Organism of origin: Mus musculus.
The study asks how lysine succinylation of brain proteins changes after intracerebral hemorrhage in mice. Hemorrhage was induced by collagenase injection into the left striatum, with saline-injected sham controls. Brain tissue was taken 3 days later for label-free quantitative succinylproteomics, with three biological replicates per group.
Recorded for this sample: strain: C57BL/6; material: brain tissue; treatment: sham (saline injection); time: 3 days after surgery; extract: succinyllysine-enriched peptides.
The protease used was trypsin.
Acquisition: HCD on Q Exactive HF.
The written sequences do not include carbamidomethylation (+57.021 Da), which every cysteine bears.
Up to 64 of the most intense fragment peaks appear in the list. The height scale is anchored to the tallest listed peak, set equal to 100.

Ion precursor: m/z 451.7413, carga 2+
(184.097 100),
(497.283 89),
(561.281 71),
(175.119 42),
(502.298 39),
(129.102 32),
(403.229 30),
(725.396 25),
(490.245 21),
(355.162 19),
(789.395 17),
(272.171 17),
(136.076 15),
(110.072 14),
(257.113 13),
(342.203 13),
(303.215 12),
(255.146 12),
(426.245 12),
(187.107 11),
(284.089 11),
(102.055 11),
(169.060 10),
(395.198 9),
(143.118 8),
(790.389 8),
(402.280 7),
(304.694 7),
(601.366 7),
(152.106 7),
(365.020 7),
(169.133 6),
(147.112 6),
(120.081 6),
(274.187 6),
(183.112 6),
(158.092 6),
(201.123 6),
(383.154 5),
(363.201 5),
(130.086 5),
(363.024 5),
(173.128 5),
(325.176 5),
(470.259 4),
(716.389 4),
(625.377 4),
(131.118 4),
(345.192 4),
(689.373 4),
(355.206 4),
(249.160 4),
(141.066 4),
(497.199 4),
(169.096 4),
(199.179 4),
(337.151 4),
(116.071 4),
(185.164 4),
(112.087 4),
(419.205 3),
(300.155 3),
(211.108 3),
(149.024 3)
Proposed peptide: IK[Succinyl]AAM[Oxidation]PR (high, 99%)
Mods: succinylation on K2 and oxidation on M5
Bond coverage: 6 of 6
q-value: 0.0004
Protein: Fumarate hydratase, mitochondrial (Fh, P97807)
Observed mass: 901.468 Da
Annotated peaks:
ion	m/z
imm R-NH3	112.087
y(1)-NH3	158.092
y(1)	175.119
y(2)-NH3	255.146
y(2)	272.171
b(2)-NH3	325.176
b(2)	342.203
y(3)-CH4SO	355.206
y(6)-CH4SO^2+	363.201
y(6)^2+	395.198
y(3)	419.205
y(4)-CH4SO	426.245
y(4)	490.245
y(5)-CH4SO	497.283
y(5)	561.281
y(6)-CH4SO	725.396
y(6)	789.395